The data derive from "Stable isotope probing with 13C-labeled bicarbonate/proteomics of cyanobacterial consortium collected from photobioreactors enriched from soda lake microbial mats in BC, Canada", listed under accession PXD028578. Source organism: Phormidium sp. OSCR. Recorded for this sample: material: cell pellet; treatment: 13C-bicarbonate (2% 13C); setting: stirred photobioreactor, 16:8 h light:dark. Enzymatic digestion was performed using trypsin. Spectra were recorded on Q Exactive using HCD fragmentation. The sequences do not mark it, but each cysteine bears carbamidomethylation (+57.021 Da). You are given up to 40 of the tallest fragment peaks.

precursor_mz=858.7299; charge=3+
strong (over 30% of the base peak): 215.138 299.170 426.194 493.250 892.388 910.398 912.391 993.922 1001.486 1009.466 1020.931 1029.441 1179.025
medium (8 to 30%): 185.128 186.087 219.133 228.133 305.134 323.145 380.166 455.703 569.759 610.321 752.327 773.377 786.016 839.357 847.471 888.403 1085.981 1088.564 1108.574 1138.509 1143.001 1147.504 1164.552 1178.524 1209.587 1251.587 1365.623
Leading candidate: ANHGLSGDSAVEANSYLDYAINALS, carrying a sodium ion in place of a proton (+21.982 Da) at an undetermined site (prob. 90%)
Neutral mass: 2573.168 Da
What each peak is:
- 185.128: int(AI)
- 186.087: b2
- 219.133: y2
- 228.133: int(IN)
- 299.170: int(AIN)
- 305.134: b3-H2O
- 323.145: b3
- 380.166: b4
- 455.703: b10(2+)
- 493.250: b5
- 569.759: b12(2+)
- 752.327: b8
- 839.357: b9
- 888.403: y8
- 892.388: b10-H2O
- 910.398: b10
- 912.391: b18(2+)
- 993.922: b19(2+)
- 1001.486: y9
- 1009.466: b11
- 1020.931: b20-NH3(2+)
- 1029.441: b20(2+)
- 1085.981: b21(2+)
- 1138.509: b12
- 1143.001: b22(2+)
- 1164.552: y10
- 1178.524: b23(2+)
- 1179.025: b23(2+) 13C
- 1251.587: y11
- 1365.623: y12